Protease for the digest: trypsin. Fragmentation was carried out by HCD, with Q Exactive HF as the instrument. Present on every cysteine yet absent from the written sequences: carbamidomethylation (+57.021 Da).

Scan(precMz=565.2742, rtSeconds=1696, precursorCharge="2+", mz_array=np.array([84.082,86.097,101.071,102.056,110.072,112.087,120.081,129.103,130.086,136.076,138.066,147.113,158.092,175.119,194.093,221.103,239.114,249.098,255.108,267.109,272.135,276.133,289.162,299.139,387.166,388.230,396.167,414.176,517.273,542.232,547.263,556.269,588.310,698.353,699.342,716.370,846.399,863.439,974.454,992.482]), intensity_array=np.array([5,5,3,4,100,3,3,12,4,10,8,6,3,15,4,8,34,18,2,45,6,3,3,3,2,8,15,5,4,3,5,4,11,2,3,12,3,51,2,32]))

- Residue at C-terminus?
  R, that is, arginine.

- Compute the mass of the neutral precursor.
  Using (m/z − 1.00728) × 2, the mass is 1128.534 Da.

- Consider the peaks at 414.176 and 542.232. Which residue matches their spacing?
  It works out to 128.056, which fits glutamine (Q) (residue mass 128.059).

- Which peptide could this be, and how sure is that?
  HEFQAEVNR
Conf.: very high

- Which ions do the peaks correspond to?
  175.12 is y(1), 289.16 is y(2), 388.23 is y(3), 517.27 is y(4), 588.31 is y(5), 716.37 is y(6), 863.44 is y(7), 992.48 is y(8), 267.11 is b(2), 414.18 is b(3), 542.23 is b(4), 158.09 is y(1)-NH3, 272.14 is y(2)-NH3, 698.35 is y(6)-H2O, 699.34 is y(6)-NH3, 249.10 is b(2)-H2O, 396.17 is b(3)-H2O, 239.11 is a(2), 556.27 is precursor-H2O 2+, 276.13 is FQ internal, 101.07 is immonium Q, 102.06 is immonium E, 110.07 is immonium H, 112.09 is immonium R-NH3, 120.08 is immonium F